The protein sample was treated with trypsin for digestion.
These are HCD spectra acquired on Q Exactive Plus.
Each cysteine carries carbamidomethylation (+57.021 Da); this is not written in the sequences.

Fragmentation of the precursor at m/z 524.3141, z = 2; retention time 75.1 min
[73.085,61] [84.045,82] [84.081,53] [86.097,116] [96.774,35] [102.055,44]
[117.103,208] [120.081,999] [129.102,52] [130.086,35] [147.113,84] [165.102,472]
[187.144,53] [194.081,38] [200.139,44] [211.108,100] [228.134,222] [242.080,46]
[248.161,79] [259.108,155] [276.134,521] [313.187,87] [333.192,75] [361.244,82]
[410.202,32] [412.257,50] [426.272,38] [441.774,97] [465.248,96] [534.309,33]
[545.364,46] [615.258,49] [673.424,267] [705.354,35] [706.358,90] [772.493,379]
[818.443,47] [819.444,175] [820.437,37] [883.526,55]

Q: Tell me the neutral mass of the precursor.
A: It is 1046.614 Da, since (m/z − 1.00728) × 2 gives that value.

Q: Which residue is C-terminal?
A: K (lysine).

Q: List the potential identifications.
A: FQVGAALLTK
Estimated probability: 99%
Other possibilities: n/a

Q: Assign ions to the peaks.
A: 120.081 imm(F), 276.134 b2, 772.493 y8, 673.424 y7, 228.134 int QV, 259.108 b2-NH3, 86.097 imm(L/I), 441.774 y9-H2O^2, 313.187 int GAAL, 147.113 y1, 84.045 imm(Q-NH3), 361.244 y3, 248.161 y2, 883.526 y9-NH3, 84.081 imm(K-NH3), 129.102 y1-H2O, 545.364 y5, 200.139 int QV-CO, 130.086 y1-NH3

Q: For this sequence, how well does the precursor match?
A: The m/z calculates to 524.3135, so the error is +1.2 ppm.

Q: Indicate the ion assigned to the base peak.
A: The ion at m/z 120.081 is imm(F), corresponding to the immonium ion of phenylalanine.

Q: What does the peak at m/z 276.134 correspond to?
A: The ion at m/z 276.134 is b2, corresponding to the first 2 residues (FQ), charge 1+.

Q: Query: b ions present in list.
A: b2.